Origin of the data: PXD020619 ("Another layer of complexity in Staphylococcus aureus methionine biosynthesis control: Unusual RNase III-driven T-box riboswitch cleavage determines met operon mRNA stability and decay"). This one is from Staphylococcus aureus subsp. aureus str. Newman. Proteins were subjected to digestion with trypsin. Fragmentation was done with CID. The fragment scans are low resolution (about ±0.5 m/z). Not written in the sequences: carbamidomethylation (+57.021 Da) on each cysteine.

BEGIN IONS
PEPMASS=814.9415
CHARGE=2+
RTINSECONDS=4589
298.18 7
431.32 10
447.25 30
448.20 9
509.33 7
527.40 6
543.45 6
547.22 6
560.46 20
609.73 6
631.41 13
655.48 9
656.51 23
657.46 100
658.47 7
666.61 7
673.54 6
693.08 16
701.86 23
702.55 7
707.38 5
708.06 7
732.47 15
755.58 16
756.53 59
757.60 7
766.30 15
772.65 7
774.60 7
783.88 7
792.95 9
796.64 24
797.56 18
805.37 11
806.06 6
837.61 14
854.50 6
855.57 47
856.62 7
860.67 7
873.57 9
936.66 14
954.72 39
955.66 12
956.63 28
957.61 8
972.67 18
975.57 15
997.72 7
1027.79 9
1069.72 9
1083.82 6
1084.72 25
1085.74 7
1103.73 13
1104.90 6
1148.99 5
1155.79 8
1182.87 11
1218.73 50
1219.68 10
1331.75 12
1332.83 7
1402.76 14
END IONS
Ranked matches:
1. ATLTSAGATVVPSGFNK(+8) (firm, 99%)
Elemental formula: C65[13C]6H117N17[15N]2O24; Calculated mass: 1627.8661 Da; Precursor error: +1.4 ppm; Bond coverage: 8 of 16; Protein: Molybdopterin molybdenumtransferase (moeA, P65407); Precursor neutral mass: 1627.868 Da; Stretches of unproven order: A1-S5, S13-K17
Annotated peaks:
m/z 657.46: y6
m/z 756.53: y7
m/z 855.57: y8
m/z 954.72: b11-H2O
m/z 956.63: y9
m/z 1084.72: y11
m/z 560.46: y5
m/z 972.67: b11
m/z 837.61: y8-H2O
m/z 955.66: b11-H2O isotope
m/z 1069.72: b12
m/z 655.48: b8-H2O
m/z 873.57: b10
m/z 1027.79: y10
m/z 1155.79: y12
m/z 957.61: y9 isotope
m/z 774.60: b9
m/z 757.60: y7 isotope
m/z 856.62: y8 isotope
m/z 658.47: y6 isotope
m/z 1085.74: y11 isotope
m/z 527.40: b6-H2O
m/z 806.06: precursor-H2O++
m/z 673.54: b8